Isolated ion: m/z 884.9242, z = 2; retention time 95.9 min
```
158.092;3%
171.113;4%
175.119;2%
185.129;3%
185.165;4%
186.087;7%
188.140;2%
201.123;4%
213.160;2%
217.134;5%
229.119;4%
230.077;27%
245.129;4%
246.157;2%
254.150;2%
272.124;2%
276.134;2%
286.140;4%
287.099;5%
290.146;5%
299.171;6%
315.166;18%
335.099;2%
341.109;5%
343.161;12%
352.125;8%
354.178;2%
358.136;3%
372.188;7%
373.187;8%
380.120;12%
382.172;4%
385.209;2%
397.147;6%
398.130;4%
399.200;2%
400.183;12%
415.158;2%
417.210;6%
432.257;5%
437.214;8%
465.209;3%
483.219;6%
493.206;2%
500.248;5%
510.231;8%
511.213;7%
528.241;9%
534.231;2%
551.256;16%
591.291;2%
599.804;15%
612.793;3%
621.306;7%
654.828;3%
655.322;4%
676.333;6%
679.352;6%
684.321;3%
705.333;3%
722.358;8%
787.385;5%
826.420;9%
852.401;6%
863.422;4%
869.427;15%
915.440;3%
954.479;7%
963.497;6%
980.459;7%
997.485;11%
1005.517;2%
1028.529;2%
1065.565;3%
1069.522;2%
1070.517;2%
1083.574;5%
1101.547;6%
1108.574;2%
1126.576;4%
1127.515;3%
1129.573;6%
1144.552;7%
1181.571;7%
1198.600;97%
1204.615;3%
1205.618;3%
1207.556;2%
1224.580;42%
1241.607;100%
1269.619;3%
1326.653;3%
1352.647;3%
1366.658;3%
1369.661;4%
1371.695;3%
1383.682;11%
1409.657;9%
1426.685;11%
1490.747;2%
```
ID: GGDLGQPFQFK(+43.01)NFRD
ID confidence: 0.90
Close rivals: n/a
Modified residues: carbamylation on K11; Precursor error: +0.5 ppm; Explained intensity: 56%; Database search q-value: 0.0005; Measured neutral mass: 1767.834 Da
Peak assignments:
internal GQ-CO: 158.092
internal LG: 171.113
internal GQ: 186.087
internal DL-CO: 201.123
internal PF-CO: 217.134
internal DL: 229.119
b3: 230.077
internal PF: 245.129
internal FQ: 276.134
internal GDL: 286.140
y2: 290.146
internal LGQ: 299.171
a4: 315.166
b4: 343.161
a5: 372.188
internal QPF: 373.187
b5-H2O: 382.172
b5: 400.183
y3: 437.214
a6: 500.248
b6-H2O: 510.231
b6-NH3: 511.213
b6: 528.241
y4-NH3: 534.231
y4: 551.256
y9-NH3++: 612.793
y9++: 621.306
y10-H2O++: 676.333
y5-NH3: 705.333
y5: 722.358
y6-NH3: 852.401
y6: 869.427
y7-NH3: 980.459
y7: 997.485
y8: 1144.552
y9-NH3: 1224.580
y9: 1241.607
y10-NH3: 1352.647
y10: 1369.661
y11-NH3: 1409.657
y11: 1426.685

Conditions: The proteins were cleaved with trypsin. Mass spectrometer Q Exactive HF, fragmentation HCD.